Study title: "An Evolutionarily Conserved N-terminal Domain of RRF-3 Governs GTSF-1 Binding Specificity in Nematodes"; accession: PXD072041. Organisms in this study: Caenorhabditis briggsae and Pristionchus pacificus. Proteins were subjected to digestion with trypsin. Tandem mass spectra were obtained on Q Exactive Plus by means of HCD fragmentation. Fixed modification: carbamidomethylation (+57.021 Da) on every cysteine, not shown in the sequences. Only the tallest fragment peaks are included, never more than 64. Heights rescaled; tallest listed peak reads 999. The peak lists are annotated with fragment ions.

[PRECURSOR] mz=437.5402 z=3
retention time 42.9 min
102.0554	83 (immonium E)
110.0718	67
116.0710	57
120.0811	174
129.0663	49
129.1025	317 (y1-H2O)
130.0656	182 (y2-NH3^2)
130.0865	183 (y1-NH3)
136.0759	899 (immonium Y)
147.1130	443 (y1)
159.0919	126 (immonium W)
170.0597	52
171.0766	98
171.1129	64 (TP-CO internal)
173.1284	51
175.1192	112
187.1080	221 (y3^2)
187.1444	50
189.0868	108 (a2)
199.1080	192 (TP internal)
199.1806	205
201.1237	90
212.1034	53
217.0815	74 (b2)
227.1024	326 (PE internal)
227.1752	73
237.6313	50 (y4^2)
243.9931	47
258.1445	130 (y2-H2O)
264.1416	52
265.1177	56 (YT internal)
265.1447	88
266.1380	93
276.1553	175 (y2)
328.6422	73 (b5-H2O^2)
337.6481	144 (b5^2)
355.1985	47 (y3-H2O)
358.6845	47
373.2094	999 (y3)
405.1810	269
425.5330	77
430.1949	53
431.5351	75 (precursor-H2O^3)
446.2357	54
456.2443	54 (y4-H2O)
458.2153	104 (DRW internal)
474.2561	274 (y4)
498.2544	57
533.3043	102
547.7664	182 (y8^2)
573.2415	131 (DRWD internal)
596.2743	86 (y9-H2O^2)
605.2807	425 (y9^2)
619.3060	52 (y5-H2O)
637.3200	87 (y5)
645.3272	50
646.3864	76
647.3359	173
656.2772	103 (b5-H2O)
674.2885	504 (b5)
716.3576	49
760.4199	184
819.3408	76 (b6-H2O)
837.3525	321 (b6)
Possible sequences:
- TDRWDYTPEK (99%)
Modified residues: none; Elemental formula: C58H83N15O20; Calculated mass: 1309.5939 Da; Error: +3.7 ppm; Protein: H(+)-transporting two-sector ATPase (WBGene00113083, A0A2A6B2L3); Position in protein: 126-135; Observed mass: 1309.599 Da; Residues whose order the peaks leave open: R3-D5